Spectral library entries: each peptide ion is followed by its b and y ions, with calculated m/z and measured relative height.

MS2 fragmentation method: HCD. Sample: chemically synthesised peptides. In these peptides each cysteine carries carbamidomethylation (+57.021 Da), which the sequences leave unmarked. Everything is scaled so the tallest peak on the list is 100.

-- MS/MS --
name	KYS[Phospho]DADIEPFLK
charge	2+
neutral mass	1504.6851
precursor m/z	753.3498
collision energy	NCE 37
"ProductMz","int","assignment"
"147.113","67","y1"
"260.197","52","y2"
"292.166","25","b2"
"407.265","10","y3"
"504.318","100","y4"
"633.361","10","y5"
"760.255","18","b6"
"873.339","12","b7"
"932.509","8","y8"
"1002.382","29","b8"

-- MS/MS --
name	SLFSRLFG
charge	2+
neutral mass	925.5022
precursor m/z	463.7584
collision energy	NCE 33
"ProductMz","int","assignment"
"201.123","12","b2"
"223.108","3","y2"
"363.700","2","y6++"
"492.293","3","y4"
"579.325","27","y5"
"591.325","5","b5"
"704.409","4","b6"
"726.393","100","y6"
"839.477","1","y7"

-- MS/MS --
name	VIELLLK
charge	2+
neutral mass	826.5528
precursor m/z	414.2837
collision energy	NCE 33
"ProductMz","int","assignment"
"147.113","34","y1"
"213.160","25","b2"
"260.197","59","y2"
"342.202","8","b3"
"364.749","2","y6++"
"373.281","32","y3"
"455.286","2","b4"
"486.365","26","y4"
"615.408","100","y5"
"728.492","55","y6"

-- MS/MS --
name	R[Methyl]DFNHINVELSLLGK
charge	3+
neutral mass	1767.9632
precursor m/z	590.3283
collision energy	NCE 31
"ProductMz","int","assignment"
"147.113","9","y1"
"204.134","34","y2"
"286.151","3","b2"
"317.218","15","y3"
"342.664","100","b5++"
"399.206","26","b6++"
"430.302","6","y4"
"456.228","57","b7++"
"505.762","24","b8++"
"517.334","9","y5"
"547.262","53","b4"
"570.283","44","b9++"
"611.861","4","y11++"
"626.825","27","b10++"
"630.419","13","y6"
"670.341","30","b11++"
"684.321","70","b5"
"726.883","5","b12++"
"742.417","2","y13++"
"759.461","20","y7"
"783.425","1","b13++"
"797.405","7","b6"
"858.529","18","y8"
"911.448","2","b7"
"972.572","55","y9"
"1085.656","8","y10"

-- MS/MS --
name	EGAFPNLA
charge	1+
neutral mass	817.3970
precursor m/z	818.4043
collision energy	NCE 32
"ProductMz","int","assignment"
"187.071","8","b2"
"203.139","2","y2"
"258.108","29","b3"
"317.182","10","y3"
"405.177","5","b4"
"414.235","100","y4"
"561.303","11","y5"
"729.357","5","b7"

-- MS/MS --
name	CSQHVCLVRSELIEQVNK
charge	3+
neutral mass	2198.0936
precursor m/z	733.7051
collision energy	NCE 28
"ProductMz","int","assignment"
"147.113","45","y1"
"248.070","10","b2"
"261.156","97","y2"
"360.224","16","y3"
"376.129","10","b3"
"488.283","23","y4"
"513.187","26","b4"
"570.774","10","b9++"
"608.338","16","y10++"
"612.256","32","b5"
"617.325","32","y5"
"657.872","10","y11++"
"678.811","23","b11++"
"714.414","6","y12++"
"735.353","65","b12++"
"791.895","65","b13++"
"794.430","68","y13++"
"843.964","68","y14++"
"856.416","90","b14++"
"912.493","100","y15++"
"920.446","94","b15++"
"969.980","39","b16++"
"976.523","10","y16++"
"984.439","10","b8"
"1020.039","6","y17++"
"1027.001","10","b17++"
"1227.572","19","b10"

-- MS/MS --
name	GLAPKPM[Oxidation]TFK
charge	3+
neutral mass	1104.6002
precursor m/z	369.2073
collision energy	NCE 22
"ProductMz","int","assignment"
"147.113","3","y1"
"171.113","28","b2"
"242.150","5","b3"
"384.210","8","y6++"
"432.736","53","y7++"
"468.255","100","y8++"
"639.317","29","y5"
"767.412","4","y6"

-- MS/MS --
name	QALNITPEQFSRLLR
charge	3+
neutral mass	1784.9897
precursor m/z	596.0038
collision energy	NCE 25
"ProductMz","int","assignment"
"175.119","3","y1"
"200.103","12","b2"
"313.187","8","b3"
"427.230","2","b4"
"460.277","4","y7++"
"524.799","1","y8++"
"573.325","69","y9++"
"623.849","100","y10++"
"680.391","40","y11++"
"737.412","52","y12++"
"738.414","18","b7"
"793.954","50","y13++"
"829.473","9","y14++"

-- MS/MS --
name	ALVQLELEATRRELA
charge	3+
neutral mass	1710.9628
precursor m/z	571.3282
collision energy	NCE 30
"ProductMz","int","assignment"
"185.128","43","b2"
"203.139","7","y2"
"284.197","8","b3"
"408.738","4","y7++"
"529.801","11","y9++"
"594.323","19","y10++"
"650.865","65","y11++"
"714.894","97","y12++"
"764.428","100","y13++"
"767.466","6","b7"
"820.970","3","y14++"

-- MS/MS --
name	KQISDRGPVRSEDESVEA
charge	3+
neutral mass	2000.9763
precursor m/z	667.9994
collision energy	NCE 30
"ProductMz","int","assignment"
"219.098","11","y2"
"257.161","1","b2"
"318.166","2","y3"
"572.304","4","b5"
"677.365","3","b12++"
"715.847","7","y13++"
"734.879","21","b13++"
"773.361","4","y14++"
"799.400","15","b14++"
"816.877","7","y15++"
"842.916","64","b15++"
"873.419","20","y16++"
"892.450","100","b16++"
"937.448","26","y17++"
"956.972","37","b17++"

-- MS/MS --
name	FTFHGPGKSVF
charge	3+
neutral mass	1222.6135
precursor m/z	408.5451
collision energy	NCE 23
"ProductMz","int","assignment"
"166.086","26","y1"
"249.123","12","b2"
"265.155","2","y2"
"267.129","3","b4++"
"295.640","3","b5++"
"317.682","3","y6++"
"346.192","4","y7++"
"414.722","26","y8++"
"436.724","2","b8++"
"480.240","3","b9++"
"488.256","52","y9++"
"529.775","9","b10++"
"533.251","2","b4"
"537.303","3","y5"
"538.780","100","y10++"
"634.356","10","y6"
"691.377","17","y7"
"828.436","3","y8"